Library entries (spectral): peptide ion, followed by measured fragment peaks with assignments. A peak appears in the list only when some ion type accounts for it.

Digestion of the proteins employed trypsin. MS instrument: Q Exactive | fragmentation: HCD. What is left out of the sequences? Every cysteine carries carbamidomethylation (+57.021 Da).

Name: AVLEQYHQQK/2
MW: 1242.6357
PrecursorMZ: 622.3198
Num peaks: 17
86.097 50 immonium L/I
129.102 40 y1-H2O
130.086 14 y1-NH3
136.075 19 immonium Y
143.117 81 a2
147.112 44 y1
171.112 68 b2
243.132 20 LE internal
284.195 20 b3
480.731 16 y7 2+
537.269 100 y8 2+
540.285 21 y4
613.815 15 p-NH3 2+
703.347 30 y5
831.413 41 y6
960.448 41 y7
1073.529 54 y8
Chance of being right: 99%

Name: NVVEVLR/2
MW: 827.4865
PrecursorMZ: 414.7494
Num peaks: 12
72.081 48 immonium V
86.097 70 immonium L/I
175.118 14 y1
186.123 100 a2
201.122 7 VE-CO internal
214.118 24 b2
229.117 5 VE internal
288.201 8 y2
313.185 4 b3
387.269 14 y3
516.315 28 y4
615.378 78 y5
Chance of being right: 95%

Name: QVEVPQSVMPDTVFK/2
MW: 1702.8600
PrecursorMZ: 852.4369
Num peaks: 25
120.080 6 immonium F
183.112 18 TV-H2O internal
200.138 24 a2
201.122 5 TV internal
210.123 8 b2-H2O
211.107 16 b2-NH3
226.117 9 PQ internal
228.133 25 b2
229.117 9 VE internal
294.180 7 y2
339.164 22 b3-H2O
340.147 23 b3-NH3
357.175 61 b3
428.249 6 a4
438.232 27 b4-H2O
456.243 20 b4
494.295 5 y4
543.255 7 PQSVM internal
624.815 39 y11 2+
706.373 23 y6
843.428 15 p-H2O 2+
1023.510 10 y9
1248.623 100 y11
1347.687 8 y12
1476.732 10 y13
Chance of being right: 99%

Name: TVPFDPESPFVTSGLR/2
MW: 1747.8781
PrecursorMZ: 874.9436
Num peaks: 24
173.128 18 a2
175.118 5 y1
201.122 8 b2
217.132 26 PF-CO internal
227.101 3 PE internal
245.127 17 PF internal
314.133 4 PES internal
342.127 3 DPE internal
360.153 100 PFD internal
429.159 3 DPES internal
432.254 3 y4
533.302 9 y5
595.311 17 y11 2+
652.824 10 y12 2+
673.278 11 PFDPES internal
765.880 3 y14-H2O 2+
774.884 93 y14 2+
779.437 3 y7
963.522 16 y9
1092.563 6 y10
1189.614 88 y11
1304.640 26 y12
1451.707 7 y13
1548.761 11 y14
Chance of being right: 95%